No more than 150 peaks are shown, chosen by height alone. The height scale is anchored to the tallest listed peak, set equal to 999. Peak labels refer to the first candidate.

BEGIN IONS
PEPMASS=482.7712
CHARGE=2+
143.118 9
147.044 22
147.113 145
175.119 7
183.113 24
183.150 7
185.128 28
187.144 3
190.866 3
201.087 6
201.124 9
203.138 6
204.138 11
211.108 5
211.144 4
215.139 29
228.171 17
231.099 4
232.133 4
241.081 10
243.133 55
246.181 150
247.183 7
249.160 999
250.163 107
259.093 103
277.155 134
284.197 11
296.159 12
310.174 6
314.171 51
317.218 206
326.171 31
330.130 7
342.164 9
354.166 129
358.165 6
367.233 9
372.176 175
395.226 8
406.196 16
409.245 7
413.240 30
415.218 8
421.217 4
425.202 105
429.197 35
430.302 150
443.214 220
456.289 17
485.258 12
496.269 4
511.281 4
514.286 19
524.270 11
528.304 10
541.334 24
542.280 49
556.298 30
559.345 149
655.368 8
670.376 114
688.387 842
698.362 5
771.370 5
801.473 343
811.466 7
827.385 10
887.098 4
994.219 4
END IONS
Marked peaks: y1 +K (147.113), y2 +V (246.181), y3 +A (317.218), y4 +I (430.302), y5 +E (559.345), y6 +E (688.387), y7 +L (801.473), b2 +YL (277.155), b3 +E (406.196), y2-H2O (228.171), y5-H2O (541.334), y6-H2O (670.376), a2 (249.160), internal IA (185.128), internal LE-CO (215.139), internal EE-CO (231.099), internal EE-H2O (241.081), internal LE (243.133), internal EE (259.093), internal IAV (284.197), internal EIA-H2O (296.159), internal EIA (314.171), internal LEE-H2O (354.166), internal LEE (372.176), internal EIAV (413.240), internal EEIA (443.214), internal LEEI (485.258), y2 isotope (247.183), a2 isotope (250.163)
Rank 1: YLEEIAVK
Assignment confidence: almost certain
Error: +0.2 ppm
Matched intensity: 89%
Bonds covered: 7 of 7
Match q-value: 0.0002
From protein: Trifunctional enzyme subunit alpha, mitochondrial (ech-1.2, Q9GYT0)
Taxon: Caenorhabditis elegans
Residues the ladder does not order: none

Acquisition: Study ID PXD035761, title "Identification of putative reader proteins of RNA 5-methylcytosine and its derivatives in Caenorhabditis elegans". The sample was sourced from Caenorhabditis elegans. Experimental condition: material: whole worm lysate, RNA bait pulldown; time: gravid adult; medium: NGM plates with E. coli HB101. The proteins had been digested by trypsin. Measurements were performed with Q Exactive as the instrument. Peaks come from MaxQuant's processed lists, in which most multiply charged fragments are given as 1+.